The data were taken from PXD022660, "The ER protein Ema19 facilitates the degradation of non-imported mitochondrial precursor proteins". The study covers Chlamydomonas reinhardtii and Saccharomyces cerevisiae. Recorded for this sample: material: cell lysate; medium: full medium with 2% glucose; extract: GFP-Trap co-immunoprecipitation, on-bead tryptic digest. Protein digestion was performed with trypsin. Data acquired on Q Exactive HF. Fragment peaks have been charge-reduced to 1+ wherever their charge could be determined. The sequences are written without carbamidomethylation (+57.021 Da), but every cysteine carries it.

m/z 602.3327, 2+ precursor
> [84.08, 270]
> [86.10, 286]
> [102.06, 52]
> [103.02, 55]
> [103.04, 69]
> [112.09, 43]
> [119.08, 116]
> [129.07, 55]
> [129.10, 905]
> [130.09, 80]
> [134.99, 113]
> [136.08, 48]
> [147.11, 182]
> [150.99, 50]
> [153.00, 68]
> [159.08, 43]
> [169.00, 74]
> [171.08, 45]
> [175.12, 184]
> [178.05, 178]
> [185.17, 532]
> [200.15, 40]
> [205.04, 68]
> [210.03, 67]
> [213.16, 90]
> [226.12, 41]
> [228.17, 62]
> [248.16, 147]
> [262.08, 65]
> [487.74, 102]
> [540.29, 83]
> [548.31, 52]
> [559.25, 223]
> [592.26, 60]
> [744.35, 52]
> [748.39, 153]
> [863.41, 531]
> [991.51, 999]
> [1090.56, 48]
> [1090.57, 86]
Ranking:
1. IVKDAENSVTK, 99%
Molecular formula: C51H90N14O19; Error: +0.1 ppm; Protein: Protein SCP160 (SCP160, P06105); Position in protein: 932-942; Organism: Saccharomyces cerevisiae
Assignments:
* 84.08 = imm K-NH3
* 86.10 = imm L/I
* 102.06 = imm E
* 129.10 = y1-H2O
* 130.09 = y1-NH3
* 147.11 = y1
* 185.17 = a2
* 213.16 = b2
* 228.17 = int(VK)
* 248.16 = y2
* 487.74 = y9-NH3++
* 548.31 = y5
* 748.39 = y7
* 863.41 = y8
* 991.51 = y9
* 1090.57 = y10